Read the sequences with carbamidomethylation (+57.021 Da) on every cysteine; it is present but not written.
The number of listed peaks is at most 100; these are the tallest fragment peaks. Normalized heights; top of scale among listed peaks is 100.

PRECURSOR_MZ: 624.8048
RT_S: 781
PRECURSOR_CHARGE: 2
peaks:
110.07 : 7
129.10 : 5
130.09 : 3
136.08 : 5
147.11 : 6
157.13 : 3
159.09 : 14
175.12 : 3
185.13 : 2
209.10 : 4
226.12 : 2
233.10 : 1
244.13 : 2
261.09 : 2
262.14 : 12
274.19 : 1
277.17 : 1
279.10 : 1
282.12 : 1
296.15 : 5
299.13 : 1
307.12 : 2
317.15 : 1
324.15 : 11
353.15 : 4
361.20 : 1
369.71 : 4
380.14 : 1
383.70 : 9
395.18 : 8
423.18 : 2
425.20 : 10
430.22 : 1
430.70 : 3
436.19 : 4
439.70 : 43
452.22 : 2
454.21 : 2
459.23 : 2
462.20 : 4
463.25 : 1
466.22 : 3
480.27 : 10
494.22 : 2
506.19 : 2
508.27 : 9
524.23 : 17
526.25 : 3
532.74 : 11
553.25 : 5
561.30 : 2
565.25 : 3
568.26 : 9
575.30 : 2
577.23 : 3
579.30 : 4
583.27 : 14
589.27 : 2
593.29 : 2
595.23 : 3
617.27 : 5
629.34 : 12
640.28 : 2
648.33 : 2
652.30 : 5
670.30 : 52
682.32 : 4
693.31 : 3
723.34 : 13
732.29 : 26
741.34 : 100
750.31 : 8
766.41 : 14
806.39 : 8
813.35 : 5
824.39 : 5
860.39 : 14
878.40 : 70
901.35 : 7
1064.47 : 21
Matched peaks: 741.34: y7; 878.40: y8; 670.30: y6; 439.70: y8^2; 1064.47: y9; 524.23: y9-NH3^2; 583.27: y5; 159.09: W immonium; 860.39: y8-H2O; 723.34: y7-H2O; 262.14: y2; 532.74: y9^2; 324.15: internal WH; 425.20: y3; 480.27: a4; 508.27: b4; 568.26: y10^2; 806.39: b8-H2O; 395.18: internal AWH; 110.07: H immonium; 147.11: y1; 824.39: b8; 296.15: internal WH-CO; 129.10: y1-H2O; 652.30: y6-H2O; 136.08: Y immonium; 579.30: b5; 353.15: internal HASG; 209.10: internal HA; 130.09: y1-NH3; 526.25: y4; 430.70: y8-H2O^2; 157.13: a2; 466.22: internal AWHA; 565.25: y5-H2O; 648.33: b6-H2O; 185.13: b2; 244.13: y2-H2O; 317.15: internal ASGT; 380.14: internal TYD; 279.10: internal YD
Ranking: {"LAWHASGTYDK": "high"}
Modifications: none
Cleavages seen: 10 of 10
Precursor neutral mass: 1247.595 Da

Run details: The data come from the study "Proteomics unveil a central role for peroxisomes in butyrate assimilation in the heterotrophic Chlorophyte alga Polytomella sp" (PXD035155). Biological source: Polytomella sp. SAG 198.80. The sample: strain: SAG 198.80; material: cells; medium: HBP medium with butyrate (1 gC/L); time: exponential growth phase. Digested with trypsin. Source instrument: Q Exactive HF.